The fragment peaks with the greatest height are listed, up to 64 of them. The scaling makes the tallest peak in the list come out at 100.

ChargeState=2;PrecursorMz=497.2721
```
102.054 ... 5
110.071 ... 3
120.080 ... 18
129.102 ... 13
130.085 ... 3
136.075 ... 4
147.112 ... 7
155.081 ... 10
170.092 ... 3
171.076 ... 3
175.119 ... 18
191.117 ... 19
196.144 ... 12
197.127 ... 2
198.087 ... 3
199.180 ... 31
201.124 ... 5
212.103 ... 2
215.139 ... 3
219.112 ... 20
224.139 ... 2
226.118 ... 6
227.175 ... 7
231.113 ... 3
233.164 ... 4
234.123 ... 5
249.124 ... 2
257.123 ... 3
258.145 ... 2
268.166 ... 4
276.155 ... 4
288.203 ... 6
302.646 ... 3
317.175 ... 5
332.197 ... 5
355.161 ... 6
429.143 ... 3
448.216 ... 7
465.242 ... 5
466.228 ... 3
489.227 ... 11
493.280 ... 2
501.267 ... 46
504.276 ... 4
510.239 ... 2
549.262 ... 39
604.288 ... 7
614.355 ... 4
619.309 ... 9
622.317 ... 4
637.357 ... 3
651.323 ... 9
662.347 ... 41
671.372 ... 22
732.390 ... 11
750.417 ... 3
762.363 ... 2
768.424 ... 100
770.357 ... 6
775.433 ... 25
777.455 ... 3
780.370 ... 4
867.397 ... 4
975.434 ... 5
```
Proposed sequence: AFIITTGDR (prob. 99%)
PTMs: none
Molecular formula: C44H72N12O14
Calculated mass: 992.5291 Da
Explained intensity: 30%
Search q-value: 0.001
Precursor neutral mass: 992.530 Da
Stretches of unproven order: A1-F2, T6-D8
Annotated peaks:
y1: 175.119
y4: 448.216
y5: 549.262
y6: 662.347
y7: 775.433
b2: 219.112
b3: 332.197
a2: 191.117
F immonium: 120.080

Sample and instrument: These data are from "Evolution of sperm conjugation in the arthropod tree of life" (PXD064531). The protease here was trypsin. MS instrument: Orbitrap Fusion Lumos.